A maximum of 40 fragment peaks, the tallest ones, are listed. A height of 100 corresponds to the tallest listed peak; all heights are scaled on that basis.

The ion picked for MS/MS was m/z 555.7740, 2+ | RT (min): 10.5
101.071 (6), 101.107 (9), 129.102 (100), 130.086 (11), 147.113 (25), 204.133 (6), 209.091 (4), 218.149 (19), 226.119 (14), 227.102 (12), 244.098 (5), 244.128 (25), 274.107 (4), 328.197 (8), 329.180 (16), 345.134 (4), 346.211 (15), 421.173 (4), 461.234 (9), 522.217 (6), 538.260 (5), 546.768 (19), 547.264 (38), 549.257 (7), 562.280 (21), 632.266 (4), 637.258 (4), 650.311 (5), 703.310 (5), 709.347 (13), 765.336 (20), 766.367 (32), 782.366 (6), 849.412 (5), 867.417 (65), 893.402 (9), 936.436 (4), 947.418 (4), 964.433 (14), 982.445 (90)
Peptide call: KDTGFTDQAK
Est. probability: 0.99
Runners-up: none found
Mods: none; Elemental formula: C47H75N13O18; Precursor mass error: -1.7 ppm; Explained intensity: 90%; Organism: Eubacterium maltosivorans; Termini: one end was not made by the enzyme; Stretches of unproven order: none
Assigned peaks:
129.102 → y(1)-18
982.445 → y(9)
867.417 → y(8)
547.264 → precursor-17^2
766.367 → y(7)
147.113 → y(1)
244.128 → b(2)
562.280 → y(5)
765.336 → b(7)
546.768 → precursor-18^2
218.149 → y(2)
329.180 → y(3)-17
346.211 → y(3)
226.119 → b(2)-18
964.433 → b(9)
709.347 → y(6)
227.102 → b(2)-17
130.086 → y(1)-17
893.402 → b(8)
461.234 → y(4)
101.107 → a(1)
328.197 → y(3)-18
101.071 → immonium Q
849.412 → y(8)-18
650.311 → b(6)
421.173 → internal-DTGF
936.436 → a(9)

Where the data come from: Sample source (organism): Eubacterium maltosivorans. Sample details: material: cells; medium: basal medium with 2.5 g/L peptone and 2.5 g/L yeast extract; treatment: choline; dose: 20 mM; time: late exponential phase. Proteolytic enzyme: trypsin. Data were collected with HCD fragmentation on Orbitrap Exploris 480.